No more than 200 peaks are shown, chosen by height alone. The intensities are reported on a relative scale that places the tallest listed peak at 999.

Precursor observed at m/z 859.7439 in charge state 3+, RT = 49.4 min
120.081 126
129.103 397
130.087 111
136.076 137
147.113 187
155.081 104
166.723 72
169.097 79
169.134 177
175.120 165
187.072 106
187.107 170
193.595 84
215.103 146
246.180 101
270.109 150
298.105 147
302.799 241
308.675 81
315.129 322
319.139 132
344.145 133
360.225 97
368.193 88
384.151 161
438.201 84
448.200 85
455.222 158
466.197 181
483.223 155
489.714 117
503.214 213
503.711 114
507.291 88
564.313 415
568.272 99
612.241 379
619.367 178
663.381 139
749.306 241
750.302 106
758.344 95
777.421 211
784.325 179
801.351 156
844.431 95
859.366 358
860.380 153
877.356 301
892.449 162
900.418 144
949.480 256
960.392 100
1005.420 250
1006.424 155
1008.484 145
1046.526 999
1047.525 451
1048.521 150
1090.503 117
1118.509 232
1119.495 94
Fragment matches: 120.08 F immonium, 129.10 y1-H2O, 130.09 y1-NH3, 147.11 y1, 155.08 int PG, 187.07 int EG, 187.11 a2, 215.10 b2, 246.18 y2, 270.11 int PGD, 315.13 int QEG, 319.14 int GFN, 344.15 b3, 360.23 y3, 384.15 int PGDN, 483.22 int PGDNV, 503.21 b8²⁺, 503.71 b8²⁺ iso1, 507.29 y4, 564.31 y5, 612.24 b5, 663.38 y6, 749.31 b6, 777.42 y7, 877.36 b7, 892.45 y8, 949.48 y9, 1005.42 b8, 1006.42 b8 iso1, 1046.53 y10, 1047.53 y10 iso1, 1048.52 y10 iso2, 1090.50 a9, 1118.51 b9
Candidate sequences:
1. (fo)-SVEMHHQQLQEGVPGDNVGFNVK, probable, 90%
Mass error: +0.8 ppm | Matched intensity: 66% | Neutral mass: 2576.210 Da

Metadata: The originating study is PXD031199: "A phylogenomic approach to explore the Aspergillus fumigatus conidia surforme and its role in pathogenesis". The sample: material: conidial surface peptides (trypsin shaving); medium: potato dextrose agar. Digest: trypsin. Recorded on Q Exactive HF.